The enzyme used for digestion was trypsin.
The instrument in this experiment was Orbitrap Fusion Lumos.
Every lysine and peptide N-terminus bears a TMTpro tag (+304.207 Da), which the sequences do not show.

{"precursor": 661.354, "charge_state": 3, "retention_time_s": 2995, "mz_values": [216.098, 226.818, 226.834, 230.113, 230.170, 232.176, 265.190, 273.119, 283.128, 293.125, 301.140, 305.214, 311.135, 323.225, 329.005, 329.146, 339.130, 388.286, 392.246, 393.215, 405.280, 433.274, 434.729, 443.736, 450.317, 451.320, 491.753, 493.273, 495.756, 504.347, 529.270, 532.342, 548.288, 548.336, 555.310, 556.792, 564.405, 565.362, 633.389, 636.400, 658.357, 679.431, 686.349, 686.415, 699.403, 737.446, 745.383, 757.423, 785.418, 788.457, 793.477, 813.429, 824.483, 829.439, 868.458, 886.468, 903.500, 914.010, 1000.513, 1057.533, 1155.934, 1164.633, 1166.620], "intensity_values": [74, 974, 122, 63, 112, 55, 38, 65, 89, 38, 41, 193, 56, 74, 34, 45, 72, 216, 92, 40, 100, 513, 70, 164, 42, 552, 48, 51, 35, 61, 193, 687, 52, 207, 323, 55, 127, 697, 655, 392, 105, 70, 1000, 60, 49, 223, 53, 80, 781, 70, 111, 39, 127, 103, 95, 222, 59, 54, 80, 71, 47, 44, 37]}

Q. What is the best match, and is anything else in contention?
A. SYMVTNGTSTANK (99%)

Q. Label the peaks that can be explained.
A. internal TN 216.098, internal TNG 273.119, intact tag 305.214, b_1 392.246, y_1 451.320, y_2-NH3 548.336, b_2 555.310, y_2 565.362, y_3 636.400, a_3 658.357, b_3 686.349, y_4 737.446, a_4 757.423, b_4 785.418, y_5 824.483, b_5-H2O 868.458, b_5 886.468, b_6 1000.513, b_7 1057.533